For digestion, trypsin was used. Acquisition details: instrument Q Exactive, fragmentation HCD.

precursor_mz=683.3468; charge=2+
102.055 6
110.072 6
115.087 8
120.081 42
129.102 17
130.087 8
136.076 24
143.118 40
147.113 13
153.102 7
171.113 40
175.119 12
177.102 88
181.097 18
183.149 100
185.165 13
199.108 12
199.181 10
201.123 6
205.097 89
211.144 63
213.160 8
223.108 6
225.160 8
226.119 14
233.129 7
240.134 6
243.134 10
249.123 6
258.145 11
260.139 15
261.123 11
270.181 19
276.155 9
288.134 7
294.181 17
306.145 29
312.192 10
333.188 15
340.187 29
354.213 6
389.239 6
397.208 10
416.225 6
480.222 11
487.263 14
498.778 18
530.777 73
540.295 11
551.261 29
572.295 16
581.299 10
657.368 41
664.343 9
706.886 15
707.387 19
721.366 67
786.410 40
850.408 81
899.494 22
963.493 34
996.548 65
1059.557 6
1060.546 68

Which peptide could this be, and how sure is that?
GFTPLEGLAM(+15.99)GTR (99%)

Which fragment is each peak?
[(102.055, "imm E"), (120.081, "imm F"), (143.118, "int. GL-CO"), (171.113, "int. GL"), (175.119, "y1"), (177.102, "a2"), (181.097, "int. TP-H2O"), (183.149, "int. PL-CO"), (199.108, "int. TP"), (205.097, "b2"), (211.144, "int. PL"), (243.134, "int. LE"), (249.123, "int. FT"), (288.134, "b3-H2O"), (294.181, "int. TPL-H2O"), (306.145, "b3"), (312.192, "int. TPL"), (333.188, "y3"), (340.187, "int. PLE"), (397.208, "int. PLEG"), (416.225, "y4-CH4SO"), (480.222, "y4"), (487.263, "y5-CH4SO"), (498.778, "y10-CH4SO(2+)"), (530.777, "y10(2+)"), (551.261, "y5"), (572.295, "y11-H2O(2+)"), (581.299, "y11(2+)"), (657.368, "y7-CH4SO"), (664.343, "y6"), (721.366, "y7"), (786.410, "y8-CH4SO"), (850.408, "y8"), (899.494, "y9-CH4SO"), (963.493, "y9"), (996.548, "y10-CH4SO"), (1060.546, "y10")]

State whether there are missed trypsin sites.
No missed sites.

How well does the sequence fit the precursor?
+2.3 ppm, based on a calculated m/z of 683.3452.

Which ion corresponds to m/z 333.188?
m/z 333.188 corresponds to y3, i.e. the last 3 residues (GTR), charge 1+.